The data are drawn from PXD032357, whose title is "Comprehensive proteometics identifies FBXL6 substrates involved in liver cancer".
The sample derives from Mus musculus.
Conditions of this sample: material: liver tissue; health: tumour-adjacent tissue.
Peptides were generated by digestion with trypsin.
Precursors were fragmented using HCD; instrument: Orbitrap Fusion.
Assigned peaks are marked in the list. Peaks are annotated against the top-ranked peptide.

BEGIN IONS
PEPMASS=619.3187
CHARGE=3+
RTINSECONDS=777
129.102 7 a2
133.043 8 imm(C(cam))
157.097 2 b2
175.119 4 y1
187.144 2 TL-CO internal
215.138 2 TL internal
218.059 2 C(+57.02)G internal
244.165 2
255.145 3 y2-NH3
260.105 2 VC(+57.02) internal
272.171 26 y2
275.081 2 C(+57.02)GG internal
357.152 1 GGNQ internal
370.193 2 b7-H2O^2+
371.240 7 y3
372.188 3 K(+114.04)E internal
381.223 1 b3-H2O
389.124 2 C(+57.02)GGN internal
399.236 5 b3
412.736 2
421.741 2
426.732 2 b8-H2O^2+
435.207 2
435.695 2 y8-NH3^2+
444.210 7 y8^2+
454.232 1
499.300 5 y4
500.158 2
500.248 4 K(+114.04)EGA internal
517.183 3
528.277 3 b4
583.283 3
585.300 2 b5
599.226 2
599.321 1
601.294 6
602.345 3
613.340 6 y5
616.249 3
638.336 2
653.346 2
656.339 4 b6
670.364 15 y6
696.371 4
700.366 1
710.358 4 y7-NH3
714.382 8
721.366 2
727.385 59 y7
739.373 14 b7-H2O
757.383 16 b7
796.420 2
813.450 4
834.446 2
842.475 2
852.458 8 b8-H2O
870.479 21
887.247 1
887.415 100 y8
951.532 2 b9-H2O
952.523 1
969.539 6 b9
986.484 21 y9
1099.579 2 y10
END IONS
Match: GVK(+114.04)EGATLVC(+57.02)GGNQVPR
Confidence: 0.99
Precursor mass error: -1.5 ppm
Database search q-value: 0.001
Source protein: Cytosolic 10-formyltetrahydrofolate dehydrogenase (Aldh1l1, Q8R0Y6)
Location: 765-781
Protein's organism: Mus musculus